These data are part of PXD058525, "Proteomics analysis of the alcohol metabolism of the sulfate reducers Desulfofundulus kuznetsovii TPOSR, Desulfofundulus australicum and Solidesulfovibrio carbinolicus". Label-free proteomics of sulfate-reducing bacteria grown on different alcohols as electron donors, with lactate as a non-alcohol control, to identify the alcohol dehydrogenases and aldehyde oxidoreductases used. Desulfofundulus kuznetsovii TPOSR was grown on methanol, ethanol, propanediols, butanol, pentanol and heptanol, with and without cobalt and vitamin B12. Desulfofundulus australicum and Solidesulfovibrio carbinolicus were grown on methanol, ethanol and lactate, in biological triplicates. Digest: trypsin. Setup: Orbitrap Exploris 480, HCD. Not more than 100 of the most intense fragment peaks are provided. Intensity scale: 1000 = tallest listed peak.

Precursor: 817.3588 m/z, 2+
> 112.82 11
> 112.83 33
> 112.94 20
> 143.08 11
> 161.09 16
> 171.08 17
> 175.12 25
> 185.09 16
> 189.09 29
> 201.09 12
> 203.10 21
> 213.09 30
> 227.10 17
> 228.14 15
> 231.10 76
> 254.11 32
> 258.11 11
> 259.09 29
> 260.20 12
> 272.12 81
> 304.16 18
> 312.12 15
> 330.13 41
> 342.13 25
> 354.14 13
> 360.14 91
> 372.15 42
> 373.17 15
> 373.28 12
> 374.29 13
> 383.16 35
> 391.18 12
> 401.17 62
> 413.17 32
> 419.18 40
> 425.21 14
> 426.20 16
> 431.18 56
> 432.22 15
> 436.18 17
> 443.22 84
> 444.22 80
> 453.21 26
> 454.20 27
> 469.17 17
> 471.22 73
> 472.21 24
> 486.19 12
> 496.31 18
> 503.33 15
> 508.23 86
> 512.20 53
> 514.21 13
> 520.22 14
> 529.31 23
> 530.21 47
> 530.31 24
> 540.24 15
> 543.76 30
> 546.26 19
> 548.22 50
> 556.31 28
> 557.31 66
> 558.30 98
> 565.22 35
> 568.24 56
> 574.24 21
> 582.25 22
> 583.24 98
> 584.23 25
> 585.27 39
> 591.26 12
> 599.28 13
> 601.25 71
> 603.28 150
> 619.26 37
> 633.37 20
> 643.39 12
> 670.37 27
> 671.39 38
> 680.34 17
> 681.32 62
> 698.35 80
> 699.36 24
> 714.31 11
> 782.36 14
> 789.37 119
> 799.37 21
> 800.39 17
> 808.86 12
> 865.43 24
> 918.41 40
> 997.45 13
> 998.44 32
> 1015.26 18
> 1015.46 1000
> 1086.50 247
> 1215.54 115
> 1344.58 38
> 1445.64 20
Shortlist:
1) STTEEAPEWGNQER - near certain
PTMs: none; Mass error: +0.9 ppm; Intensity explained: 64%; Cleavages seen: 12 of 13; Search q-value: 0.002; Source protein: CO-methylating acetyl-CoA synthase corrinoid iron-sulfur protein small subunit /acetyl-CoA decarbonylase/synthase delta subunit (SAMN02745219_00977, A0A1M6DMW6); Location: 258-271; Residues whose order the peaks leave open: S1-T2
Assignments: y8 1015.46, y9 1086.50, y5 603.28, y6 789.37, y10 1215.54, int(TEE) 360.14, y8 2+ 508.23, b3-H2O 272.12, int(TE) 231.10, b6-H2O 601.25, b4-H2O 401.17, int(TEEA) 431.18, b5 548.22, b5-H2O 530.21, int(NQE) 372.15, int(EEA) 330.13, b4 419.18, y7 918.41, y11 1344.58, b6 619.26, y8-NH3 998.44, y9 2+ 543.76, int(TE-H2O) 213.09, b2 189.09, int(EE) 259.09, int(TEE-H2O) 342.13, y1 175.12, int(TT) 203.10, y12 1445.64, y4 546.26, y2 304.16, b2-H2O 171.08, int(PE) 227.10, a2 161.09, int(TT-H2O) 185.09, y3 432.22, int(EEA-H2O) 312.12, a5 520.22, int(NQE-H2O) 354.14, y8-H2O 997.45, int(EA) 201.09, a4 391.18, a6 591.26, int(QE) 258.11